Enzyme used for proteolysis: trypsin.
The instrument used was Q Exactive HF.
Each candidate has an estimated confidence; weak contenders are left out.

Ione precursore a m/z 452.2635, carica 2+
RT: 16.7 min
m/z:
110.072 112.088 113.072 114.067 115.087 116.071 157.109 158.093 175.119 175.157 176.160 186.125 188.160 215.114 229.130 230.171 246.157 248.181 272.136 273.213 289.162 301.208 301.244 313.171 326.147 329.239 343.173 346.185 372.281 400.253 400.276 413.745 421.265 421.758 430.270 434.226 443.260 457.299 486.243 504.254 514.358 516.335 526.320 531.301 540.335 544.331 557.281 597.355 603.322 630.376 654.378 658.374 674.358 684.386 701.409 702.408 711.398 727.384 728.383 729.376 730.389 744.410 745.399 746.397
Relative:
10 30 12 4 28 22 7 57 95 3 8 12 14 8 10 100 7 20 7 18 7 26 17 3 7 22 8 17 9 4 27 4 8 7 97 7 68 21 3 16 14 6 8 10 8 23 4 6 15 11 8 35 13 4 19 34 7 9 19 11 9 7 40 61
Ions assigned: y_1 +R (175.119), y_2 +A (246.157), y_5 +GSN (504.254), y_6 +V (603.322), b_1 +[TMT6plex]-A (301.208), b_2 +V (400.276), b_3 +G (457.299), b_4 +S (544.331), b_5 +N (658.374), y_1-H2O (157.109), y_1-NH3 (158.093), y_2-NH3 (229.130), y_3-NH3 (343.173), y_4-H2O++ (215.114), y_5-H2O (486.243), b_4-H2O (526.320), b_6-H2O (711.398), a_1 (273.213), a_2 (372.281), a_4 (516.335), a_5 (630.376), precursor-H2O++ (443.260), immonium R-NH3 (112.088), intact tag (230.171)
Leading candidate: [TMT6plex]-AVGSNAR
Conf.: near certain, 99%
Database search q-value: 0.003 | Observed mass: 902.512 Da | Stretches of unproven order: none